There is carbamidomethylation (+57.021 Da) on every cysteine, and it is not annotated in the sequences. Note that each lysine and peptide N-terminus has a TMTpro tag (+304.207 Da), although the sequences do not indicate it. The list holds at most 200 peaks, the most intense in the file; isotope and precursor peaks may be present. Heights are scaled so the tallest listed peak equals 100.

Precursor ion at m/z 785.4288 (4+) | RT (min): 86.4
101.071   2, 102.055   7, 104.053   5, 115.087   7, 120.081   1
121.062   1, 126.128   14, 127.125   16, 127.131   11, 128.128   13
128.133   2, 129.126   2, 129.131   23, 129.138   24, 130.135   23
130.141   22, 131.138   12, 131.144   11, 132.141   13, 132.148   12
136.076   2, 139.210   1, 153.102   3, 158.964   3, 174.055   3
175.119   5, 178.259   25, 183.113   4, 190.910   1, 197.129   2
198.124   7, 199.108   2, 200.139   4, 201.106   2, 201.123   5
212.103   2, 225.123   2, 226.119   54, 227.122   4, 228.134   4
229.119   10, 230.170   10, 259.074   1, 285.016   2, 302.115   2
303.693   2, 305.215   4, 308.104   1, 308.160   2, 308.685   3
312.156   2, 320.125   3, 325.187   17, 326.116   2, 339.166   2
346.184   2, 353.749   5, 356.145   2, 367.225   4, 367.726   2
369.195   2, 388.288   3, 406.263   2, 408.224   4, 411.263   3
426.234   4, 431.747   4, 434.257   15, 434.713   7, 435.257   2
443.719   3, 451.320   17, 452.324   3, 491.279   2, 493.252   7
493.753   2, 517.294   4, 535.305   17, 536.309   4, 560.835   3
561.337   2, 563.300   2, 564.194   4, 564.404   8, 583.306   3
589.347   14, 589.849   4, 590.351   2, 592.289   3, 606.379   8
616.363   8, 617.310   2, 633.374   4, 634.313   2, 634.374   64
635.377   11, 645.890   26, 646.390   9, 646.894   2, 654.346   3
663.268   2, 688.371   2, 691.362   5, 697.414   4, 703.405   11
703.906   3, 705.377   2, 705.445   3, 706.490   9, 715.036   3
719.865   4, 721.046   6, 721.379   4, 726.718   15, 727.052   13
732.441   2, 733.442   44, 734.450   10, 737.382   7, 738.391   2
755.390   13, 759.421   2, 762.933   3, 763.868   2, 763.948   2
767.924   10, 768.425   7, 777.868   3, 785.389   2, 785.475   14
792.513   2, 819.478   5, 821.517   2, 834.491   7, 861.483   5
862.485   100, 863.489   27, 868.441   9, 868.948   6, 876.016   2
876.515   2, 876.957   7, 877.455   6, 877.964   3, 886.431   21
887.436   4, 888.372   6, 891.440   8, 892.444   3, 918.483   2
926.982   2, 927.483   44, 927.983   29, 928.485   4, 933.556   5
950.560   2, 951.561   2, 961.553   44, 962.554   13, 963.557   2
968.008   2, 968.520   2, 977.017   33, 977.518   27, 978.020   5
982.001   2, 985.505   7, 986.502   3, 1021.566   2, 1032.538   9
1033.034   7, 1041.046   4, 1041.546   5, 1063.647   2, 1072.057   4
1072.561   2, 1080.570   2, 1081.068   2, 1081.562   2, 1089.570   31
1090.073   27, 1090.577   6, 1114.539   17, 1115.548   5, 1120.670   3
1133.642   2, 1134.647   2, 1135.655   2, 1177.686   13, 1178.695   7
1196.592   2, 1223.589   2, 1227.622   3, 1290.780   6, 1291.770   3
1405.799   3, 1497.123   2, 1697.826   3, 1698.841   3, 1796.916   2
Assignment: ETVVEVPQVTW(diox)EDIGGLEDVKR (90%)
Modified residues: dioxidation on W11; Precursor mass error: +3.8 ppm; Protein: Transitional endoplasmic reticulum ATPase (Vcp, Q01853); Species: Mus musculus; Observed mass: 3137.686 Da; Residues the ladder does not order: V20-K21
Interpreted peaks: 175.119: y1 +R; 706.490: y3 +VK; 353.749: y3^2+; 821.517: y4 +D; 411.263: y4^2+; 950.560: y5 +E; 1063.647: y6 +L; 1120.670: y7 +G; 560.835: y7^2+; 1177.686: y8 +G; 589.347: y8^2+; 1290.780: y9 +I; 645.890: y9^2+; 1405.799: y10 +D; 703.405: y10^2+; 767.924: y11^2+ +E; 876.957: y12^2+ +W(diox); 927.483: y13^2+ +T; 977.017: y14^2+ +V; 1041.046: y15^2+ +Q; 1089.570: y16^2+ +P; 726.718: y16^3+; 434.257: b1 +E; 535.305: b2 +T; 634.374: b3 +V; 733.442: b4 +V; 862.485: b5 +E; 961.553: b6 +V; 868.441: y12-NH3^2+; 918.483: y13-H2O^2+; 968.008: y14-H2O^2+; 1032.538: y15-NH3^2+; 1080.570: y16-H2O^2+; 517.294: b2-H2O; 616.363: b3-H2O; 406.263: a1; 606.379: a3; 705.445: a4; 834.491: a5; 933.556: a6; 183.113: int TV-H2O; 197.129: int VP; 198.124: int PQ-CO; 200.139: int QV-CO; 201.123: int TV; 226.119: int PQ; 228.134: int QV; 229.119: int VE; 302.115: int TW(diox)-H2O; 320.125: int TW(diox); 325.187: int VPQ; 426.234: int PQVT; 564.194: int TW(diox)ED; 101.071: imm(Q); 102.055: imm(E); 305.215: tag ion; 126.128: reporter; 127.125: reporter; 127.131: reporter; 128.128: reporter; 128.133: reporter; 129.126: reporter; 129.131: reporter; 129.138: reporter; 130.135: reporter; 130.141: reporter; 131.138: reporter; 131.144: reporter; 132.141: reporter; 132.148: reporter; 227.122: int PQ isotope; 435.257: b1 isotope; 536.309: b2 isotope; 561.337: y7^2+ isotope; 589.849: y8^2+ isotope; 590.351: y8^2+ 2nd isotope; 635.377: b3 isotope; 646.390: y9^2+ isotope; 646.894: y9^2+ 2nd isotope; 703.906: y10^2+ isotope; 727.052: y16^3+ isotope; 734.450: b4 isotope; 768.425: y11^2+ isotope; 863.489: b5 isotope; 868.948: y12-NH3^2+ isotope; 877.455: y12^2+ isotope; 877.964: y12^2+ 2nd isotope; 927.983: y13^2+ isotope; 928.485: y13^2+ 2nd isotope; 951.561: y5 isotope; 962.554: b6 isotope; 963.557: b6 2nd isotope; 977.518: y14^2+ isotope; 978.020: y14^2+ 2nd isotope; 1033.034: y15-NH3^2+ isotope; 1041.546: y15^2+ isotope; 1081.068: y16-H2O^2+ isotope; 1081.562: y16-H2O^2+ 2nd isotope; 1090.073: y16^2+ isotope; 1090.577: y16^2+ 2nd isotope; 1178.695: y8 isotope

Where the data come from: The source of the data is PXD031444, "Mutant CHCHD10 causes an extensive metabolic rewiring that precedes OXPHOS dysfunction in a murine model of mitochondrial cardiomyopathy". The sample was taken from Mus musculus. Experimental condition: material: heart. Digestion enzyme: trypsin. Fragmentation by HCD; spectra measured on Orbitrap Fusion Lumos.